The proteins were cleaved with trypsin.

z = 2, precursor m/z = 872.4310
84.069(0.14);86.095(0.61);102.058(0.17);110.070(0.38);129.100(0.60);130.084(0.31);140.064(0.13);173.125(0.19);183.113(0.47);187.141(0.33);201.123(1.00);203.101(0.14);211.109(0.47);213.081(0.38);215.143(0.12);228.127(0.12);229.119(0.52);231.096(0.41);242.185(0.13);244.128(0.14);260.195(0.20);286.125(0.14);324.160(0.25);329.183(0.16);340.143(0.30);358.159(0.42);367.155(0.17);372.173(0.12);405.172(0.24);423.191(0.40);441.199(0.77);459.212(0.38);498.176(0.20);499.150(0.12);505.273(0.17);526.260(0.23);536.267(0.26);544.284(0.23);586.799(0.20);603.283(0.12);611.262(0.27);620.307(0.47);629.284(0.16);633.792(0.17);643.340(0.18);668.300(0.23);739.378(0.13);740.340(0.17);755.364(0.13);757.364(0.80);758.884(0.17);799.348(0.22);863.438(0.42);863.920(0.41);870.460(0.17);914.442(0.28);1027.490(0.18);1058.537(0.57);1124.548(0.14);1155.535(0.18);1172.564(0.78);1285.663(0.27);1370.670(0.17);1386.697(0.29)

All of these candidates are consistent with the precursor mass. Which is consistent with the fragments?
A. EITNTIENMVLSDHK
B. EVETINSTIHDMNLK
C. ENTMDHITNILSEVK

B = EVETINSTIHDMNLK. Ion types: b and y; matched: 1 for A, 17 for B and 1 for C.

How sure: confident, 99%
Assigned peaks: y2 = 260.195, y4 = 505.273, y5 = 620.307, y6 = 757.364, y7 = 870.460, y9 = 1058.537, y10 = 1172.564, y10^2 = 586.799, y11 = 1285.663, y11^2 = 643.340, y12 = 1386.697, b2 = 229.119, b3 = 358.159, b4 = 459.212, b10 = 1124.548, b12 = 1370.670, b14^2 = 799.348, y1-H2O = 129.100, y1-NH3 = 130.084, y2-H2O = 242.185, y5-NH3 = 603.283, y6-H2O = 739.378, y6-NH3 = 740.340, y10-NH3 = 1155.535, b2-H2O = 211.109, b3-H2O = 340.143, b4-H2O = 441.199, b6-H2O = 668.300, b7-H2O = 755.364, a1 = 102.058, a2 = 201.123, prec-H2O^2 = 863.438, prec-NH3^2 = 863.920, internal TI-CO = 187.141, internal ET-CO = 203.101, internal TI = 215.143, internal ET = 231.096, internal TIN = 329.183, internal HDMN = 498.176, Imm-L/I = 86.095, Imm-H = 110.070